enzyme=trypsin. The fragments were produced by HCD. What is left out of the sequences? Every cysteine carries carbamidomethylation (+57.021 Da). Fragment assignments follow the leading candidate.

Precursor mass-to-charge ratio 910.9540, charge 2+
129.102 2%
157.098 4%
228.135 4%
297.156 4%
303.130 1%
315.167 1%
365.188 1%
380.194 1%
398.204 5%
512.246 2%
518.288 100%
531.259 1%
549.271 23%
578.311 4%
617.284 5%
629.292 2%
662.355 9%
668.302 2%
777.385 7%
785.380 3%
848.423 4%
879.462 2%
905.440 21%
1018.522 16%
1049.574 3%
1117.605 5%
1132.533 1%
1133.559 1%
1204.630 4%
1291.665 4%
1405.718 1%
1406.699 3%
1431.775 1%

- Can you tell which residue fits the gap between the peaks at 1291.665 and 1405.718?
  The two peaks differ by 114.053; this matches asparagine (N), residue mass 114.043.

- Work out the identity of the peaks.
  365.188 y3, 549.271 y5, 662.355 y6, 777.385 y7, 848.423 y8, 905.440 y9, 1018.522 y10, 1117.605 y11, 1204.630 y12, 1291.665 y13, 1405.718 y14, 157.098 b1, 228.135 b2, 315.167 b3, 617.284 b6, 531.259 y5-H2O, 297.156 b3-H2O, 398.204 b4-H2O, 512.246 b5-H2O, 785.380 b8-H2O, 129.102 a1, 303.130 int(STN)

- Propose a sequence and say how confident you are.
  {"[Carbamyl]-LASTNSSVLGADLPSSMK": "99%"}

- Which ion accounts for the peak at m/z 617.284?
  The signal at m/z 617.284 corresponds to b6, namely the first 6 residues (LASTNS), charge 1+.